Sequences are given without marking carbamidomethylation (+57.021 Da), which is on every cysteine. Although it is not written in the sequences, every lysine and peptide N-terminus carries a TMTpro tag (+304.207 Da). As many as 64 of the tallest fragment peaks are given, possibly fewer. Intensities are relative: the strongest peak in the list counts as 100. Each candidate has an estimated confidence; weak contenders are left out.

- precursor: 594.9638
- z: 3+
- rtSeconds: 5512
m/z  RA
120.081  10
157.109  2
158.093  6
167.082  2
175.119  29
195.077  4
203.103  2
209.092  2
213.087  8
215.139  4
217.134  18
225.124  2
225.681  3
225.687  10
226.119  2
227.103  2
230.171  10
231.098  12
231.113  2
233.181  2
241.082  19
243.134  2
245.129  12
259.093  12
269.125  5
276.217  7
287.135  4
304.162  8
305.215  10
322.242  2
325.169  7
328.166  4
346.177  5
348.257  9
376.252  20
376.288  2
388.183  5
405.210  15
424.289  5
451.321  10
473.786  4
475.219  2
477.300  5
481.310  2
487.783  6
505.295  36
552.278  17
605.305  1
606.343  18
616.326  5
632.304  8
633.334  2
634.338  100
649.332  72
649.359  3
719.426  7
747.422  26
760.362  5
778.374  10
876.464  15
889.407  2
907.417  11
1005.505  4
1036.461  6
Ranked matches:
1) AEELEEEPFTER (confident)
Theoretical neutral mass: 1781.8644 Da
Precursor mass error: +2.9 ppm
Bonds covered: 11 of 11
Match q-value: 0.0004
Observed mass: 1781.870 Da
Residues the ladder does not order: none
Peak annotations:
120.081 → immonium F
157.109 → y1-H2O+
158.093 → y1-NH3+
175.119 → y1+
203.103 → int TE-CO
209.092 → int EP-H2O
213.087 → int TE-H2O
215.139 → int EL-CO
217.134 → int PF-CO
225.124 → int EL-H2O
227.103 → int EP
231.098 → int TE
241.082 → int EE-H2O
243.134 → int EL
245.129 → int PF
259.093 → int EE
287.135 → y2-NH3+
304.162 → y2+
305.215 → tag ion
325.169 → y5++
328.166 → int PFT-H2O
346.177 → int PFT
348.257 → a1+
376.252 → b1+
388.183 → y3-NH3+
405.210 → y3+
475.219 → int EPFT
477.300 → a2+
505.295 → b2+
552.278 → y4+
606.343 → a3+
616.326 → b3-H2O+
632.304 → y5-NH3+
634.338 → b3+
649.332 → y5+
719.426 → a4+
747.422 → b4+
760.362 → y6-H2O+
778.374 → y6+
876.464 → b5+
889.407 → y7-H2O+
907.417 → y7+
1005.505 → b6+
1036.461 → y8+

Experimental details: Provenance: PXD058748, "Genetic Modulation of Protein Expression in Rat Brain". Taxon: Rattus norvegicus. The sample: material: whole brain. Proteins were subjected to digestion with trypsin. The measurements used Orbitrap Fusion as the mass spectrometer and HCD for fragmentation.